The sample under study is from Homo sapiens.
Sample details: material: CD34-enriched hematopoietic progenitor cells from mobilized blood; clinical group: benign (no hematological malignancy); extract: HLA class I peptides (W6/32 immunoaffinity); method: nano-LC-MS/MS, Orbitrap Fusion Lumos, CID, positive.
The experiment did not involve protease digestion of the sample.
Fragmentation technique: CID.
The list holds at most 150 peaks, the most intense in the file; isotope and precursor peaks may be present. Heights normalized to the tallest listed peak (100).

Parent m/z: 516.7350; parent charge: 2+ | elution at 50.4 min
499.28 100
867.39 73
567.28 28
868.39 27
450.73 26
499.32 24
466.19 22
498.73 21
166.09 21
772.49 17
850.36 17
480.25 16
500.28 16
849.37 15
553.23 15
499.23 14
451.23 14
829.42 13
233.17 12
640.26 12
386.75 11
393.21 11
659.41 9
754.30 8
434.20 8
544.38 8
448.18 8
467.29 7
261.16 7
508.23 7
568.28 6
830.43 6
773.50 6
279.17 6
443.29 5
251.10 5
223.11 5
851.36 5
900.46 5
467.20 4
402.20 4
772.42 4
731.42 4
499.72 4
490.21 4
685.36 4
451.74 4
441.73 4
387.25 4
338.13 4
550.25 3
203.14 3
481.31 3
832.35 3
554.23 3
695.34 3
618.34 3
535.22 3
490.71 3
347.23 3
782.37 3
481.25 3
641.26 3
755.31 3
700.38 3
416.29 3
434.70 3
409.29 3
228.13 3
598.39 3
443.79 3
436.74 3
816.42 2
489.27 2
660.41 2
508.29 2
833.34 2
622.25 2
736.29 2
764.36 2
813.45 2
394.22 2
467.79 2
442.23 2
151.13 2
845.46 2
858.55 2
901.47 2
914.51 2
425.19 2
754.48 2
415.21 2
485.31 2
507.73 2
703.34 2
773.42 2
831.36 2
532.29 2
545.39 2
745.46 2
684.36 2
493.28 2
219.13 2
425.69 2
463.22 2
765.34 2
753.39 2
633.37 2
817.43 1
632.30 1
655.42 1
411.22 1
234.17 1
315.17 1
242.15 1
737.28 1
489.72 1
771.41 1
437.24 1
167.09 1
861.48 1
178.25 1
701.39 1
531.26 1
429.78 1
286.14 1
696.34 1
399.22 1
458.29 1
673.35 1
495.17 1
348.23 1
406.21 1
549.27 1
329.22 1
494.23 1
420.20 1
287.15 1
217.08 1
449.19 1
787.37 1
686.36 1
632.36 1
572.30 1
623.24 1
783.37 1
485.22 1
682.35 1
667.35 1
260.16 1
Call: SYSQSSNLF
Est. probability: 99%
Alternative assignments: nothing close
Elemental formula: C45H65N11O17
Theoretical neutral mass: 1031.4560 Da
Bond coverage: 7 of 8
From protein: Zinc finger protein 24 (ZNF24, P17028)
Protein positions: 343-351
Precursor neutral mass: 1031.455 Da
Peak annotations:
166.09: y1+
167.09: y1+ M+1
223.11: a2+
228.13: internal NL
251.10: b2+
279.17: y2+
315.17: internal SNL
338.13: b3+
393.21: y3+
394.22: y3+ M+1
402.20: internal SSNL
448.18: b4-H2O+
449.19: b4-H2O+ M+1
463.22: y4-NH3+
466.19: b4+
467.20: b4+ M+1
480.25: y4+
481.25: y4+ M+1
507.73: p-H2O++
508.23: p-NH3++
535.22: b5-H2O+
549.27: y5-H2O+
550.25: y5-NH3+
553.23: b5+
554.23: b5+ M+1
567.28: y5+
568.28: y5+ M+1
622.25: b6-H2O+
640.26: b6+
641.26: b6+ M+1
695.34: y6+
696.34: y6+ M+1
736.29: b7-H2O+
754.30: b7+
755.31: b7+ M+1
764.36: y7-H2O+
765.34: y7-NH3+
782.37: y7+
783.37: y7+ M+1
849.37: b8-H2O+
850.36: b8-NH3+
851.36: b8-NH3+ M+1
867.39: b8+
868.39: b8+ M+1
Probably co-isolated: FLLDKKIGV/2 at m/z 516.83, with b2+ 261.16, y4+ 416.29, b4+ 489.27, y5+ 544.38, y6+ 659.41, b6+ 745.46, y7+ 772.49, b7+ 858.55